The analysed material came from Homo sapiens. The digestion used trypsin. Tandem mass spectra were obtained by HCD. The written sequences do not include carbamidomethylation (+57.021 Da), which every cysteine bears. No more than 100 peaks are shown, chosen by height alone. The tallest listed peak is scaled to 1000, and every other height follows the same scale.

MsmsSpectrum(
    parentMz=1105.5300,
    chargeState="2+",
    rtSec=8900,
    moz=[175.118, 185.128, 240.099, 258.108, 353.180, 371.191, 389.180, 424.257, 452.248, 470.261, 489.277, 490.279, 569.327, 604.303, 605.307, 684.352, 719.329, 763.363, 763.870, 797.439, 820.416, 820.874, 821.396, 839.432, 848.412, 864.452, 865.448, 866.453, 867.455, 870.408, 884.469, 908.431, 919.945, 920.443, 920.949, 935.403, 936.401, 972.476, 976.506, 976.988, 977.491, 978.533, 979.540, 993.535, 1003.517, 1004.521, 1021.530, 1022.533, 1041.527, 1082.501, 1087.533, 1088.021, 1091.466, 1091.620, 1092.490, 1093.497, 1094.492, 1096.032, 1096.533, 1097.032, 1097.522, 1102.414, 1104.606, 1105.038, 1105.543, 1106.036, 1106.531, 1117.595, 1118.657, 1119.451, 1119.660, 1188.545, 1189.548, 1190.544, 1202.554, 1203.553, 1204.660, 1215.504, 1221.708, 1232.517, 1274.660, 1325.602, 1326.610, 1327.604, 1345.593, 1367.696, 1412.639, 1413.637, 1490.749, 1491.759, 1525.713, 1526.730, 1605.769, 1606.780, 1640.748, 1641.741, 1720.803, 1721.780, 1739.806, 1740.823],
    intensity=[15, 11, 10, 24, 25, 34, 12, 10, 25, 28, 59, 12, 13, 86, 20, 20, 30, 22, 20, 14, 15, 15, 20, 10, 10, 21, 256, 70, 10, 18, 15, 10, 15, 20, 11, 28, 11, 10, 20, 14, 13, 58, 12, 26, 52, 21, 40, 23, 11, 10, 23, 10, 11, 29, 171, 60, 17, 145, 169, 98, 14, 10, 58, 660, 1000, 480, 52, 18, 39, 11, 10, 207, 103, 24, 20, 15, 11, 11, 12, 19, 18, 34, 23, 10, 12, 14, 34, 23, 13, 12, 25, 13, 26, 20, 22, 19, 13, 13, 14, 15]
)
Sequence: EQIVVDLSHPGVSEDDQVSR with an M+1 precursor, 90%
Mods: none
Chemical formula: C92H149N27O36
Calculated monoisotopic mass: 2208.0659 Da
Intensity explained: 77%
Bond coverage: 13 of 19
Source protein: UDP-glucose 6-dehydrogenase (UGDH, O60701)
Residues: 374-393
Organism: Homo sapiens
Residues the ladder does not order: E1-Q2, P10-V12, S13-E14, Q17-S19
Ions assigned:
- y1, 175.12
- b2-18, 240.10
- b2, 258.11
- b3-18, 353.18
- b3, 371.19
- b4-18, 452.25
- b4, 470.26
- y4, 489.28
- y4 13C, 490.28
- b5, 569.33
- y5, 604.30
- y5 13C, 605.31
- b6, 684.35
- y6, 719.33
- y14^2, 763.36
- y14^2 13C, 763.87
- b7, 797.44
- y15^2, 820.87
- y16^2, 870.41
- b8, 884.47
- y17^2, 919.95
- y17^2 13C, 920.44
- y17^2 13C2, 920.95
- y8, 935.40
- y8 13C, 936.40
- a9, 993.54
- b9-18, 1003.52
- b9-18 13C, 1004.52
- b9, 1021.53
- b9 13C, 1022.53
- parent-18^2, 1096.03
- parent-18^2 13C, 1096.53
- parent-18^2 13C2, 1097.03
- parent^2, 1105.04
- parent^2 13C, 1105.54
- parent^2 13C2, 1106.04
- parent^2 13C3, 1106.53
- y11, 1188.55
- y11 13C, 1189.55
- y11 13C2, 1190.54
- b12, 1274.66
- y12, 1325.60
- y12 13C, 1326.61
- y12 13C2, 1327.60
- y13, 1412.64
- y13 13C, 1413.64
- b14, 1490.75
- b14 13C, 1491.76
- y14, 1525.71
- b15, 1605.77
- b15 13C, 1606.78
- y15, 1640.75
- y15 13C, 1641.74
- b16, 1720.80
- y16, 1739.81
- y16 13C, 1740.82